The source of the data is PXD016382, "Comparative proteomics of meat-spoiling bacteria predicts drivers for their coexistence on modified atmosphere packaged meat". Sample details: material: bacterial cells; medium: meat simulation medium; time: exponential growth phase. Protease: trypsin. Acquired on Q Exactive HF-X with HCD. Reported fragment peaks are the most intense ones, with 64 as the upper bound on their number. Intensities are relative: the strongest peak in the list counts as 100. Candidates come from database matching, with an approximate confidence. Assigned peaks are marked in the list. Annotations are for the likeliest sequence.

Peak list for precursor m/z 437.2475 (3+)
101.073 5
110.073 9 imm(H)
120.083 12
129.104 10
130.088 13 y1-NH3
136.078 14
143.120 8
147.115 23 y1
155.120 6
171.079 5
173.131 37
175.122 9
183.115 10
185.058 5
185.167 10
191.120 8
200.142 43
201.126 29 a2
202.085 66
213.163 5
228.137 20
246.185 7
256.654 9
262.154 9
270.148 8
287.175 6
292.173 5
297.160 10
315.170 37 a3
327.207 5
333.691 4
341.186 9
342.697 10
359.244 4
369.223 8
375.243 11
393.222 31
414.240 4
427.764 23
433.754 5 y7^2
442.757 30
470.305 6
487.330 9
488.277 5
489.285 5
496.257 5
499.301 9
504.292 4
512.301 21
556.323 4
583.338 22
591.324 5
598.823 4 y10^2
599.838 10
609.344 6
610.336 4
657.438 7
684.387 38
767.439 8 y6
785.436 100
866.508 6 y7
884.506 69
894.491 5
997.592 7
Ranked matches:
1) IDNTVEHQLIK - high, 90%
Chemical formula: C57H96N16O19; Theoretical neutral mass: 1308.7038 Da; Mass error: +12.9 ppm; Matched intensity: 14%; Backbone bonds with an ion: 4 of 10; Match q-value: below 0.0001